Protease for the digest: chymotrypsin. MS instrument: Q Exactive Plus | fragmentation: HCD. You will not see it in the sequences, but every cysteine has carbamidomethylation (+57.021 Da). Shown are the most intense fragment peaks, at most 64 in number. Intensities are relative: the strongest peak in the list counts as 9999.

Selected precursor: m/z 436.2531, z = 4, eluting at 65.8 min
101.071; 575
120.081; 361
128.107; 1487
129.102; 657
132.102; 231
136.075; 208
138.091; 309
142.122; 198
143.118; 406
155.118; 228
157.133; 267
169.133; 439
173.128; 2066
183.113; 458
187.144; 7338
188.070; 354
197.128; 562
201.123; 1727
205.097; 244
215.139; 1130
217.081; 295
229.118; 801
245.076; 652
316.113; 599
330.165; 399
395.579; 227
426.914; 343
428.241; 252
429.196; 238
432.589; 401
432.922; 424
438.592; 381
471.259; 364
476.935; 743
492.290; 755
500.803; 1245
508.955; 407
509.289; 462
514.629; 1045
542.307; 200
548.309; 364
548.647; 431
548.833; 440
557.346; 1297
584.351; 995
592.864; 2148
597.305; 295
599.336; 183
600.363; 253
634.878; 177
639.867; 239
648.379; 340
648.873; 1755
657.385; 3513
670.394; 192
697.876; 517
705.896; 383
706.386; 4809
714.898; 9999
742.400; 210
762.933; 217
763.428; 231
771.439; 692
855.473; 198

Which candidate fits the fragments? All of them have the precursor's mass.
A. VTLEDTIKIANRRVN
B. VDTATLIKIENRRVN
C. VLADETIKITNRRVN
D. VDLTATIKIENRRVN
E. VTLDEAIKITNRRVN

VTLDEAIKITNRRVN, listed as E.

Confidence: near certain, 99%
Labelled peaks: 500.80 is y8 2+, 557.35 is y9 2+, 592.86 is y10 2+, 395.58 is y10 3+, 657.39 is y11 2+, 438.59 is y11 3+, 714.90 is y12 2+, 476.94 is y12 3+, 771.44 is y13 2+, 514.63 is y13 3+, 548.31 is y14 3+, 201.12 is b2, 742.40 is b7, 492.29 is b9 2+, 855.47 is y7-NH3, 428.24 is y7-NH3 2+, 548.83 is y9-NH3 2+, 584.35 is y10-NH3 2+, 648.38 is y11-H2O 2+, 648.87 is y11-NH3 2+, 705.90 is y12-H2O 2+, 706.39 is y12-NH3 2+, 762.93 is y13-NH3 2+, 183.11 is b2-H2O, 173.13 is a2, 187.14 is internal-TL-CO, 197.13 is internal-TL-H2O, 215.14 is internal-TL, 217.08 is internal-DE-CO, 229.12 is internal-LD, 245.08 is internal-DE, 316.11 is internal-DEA, 330.17 is internal-TLD, 429.20 is internal-LDEA, 548.65 is y14 3+ 13C, 763.43 is y13-NH3 2+ 13C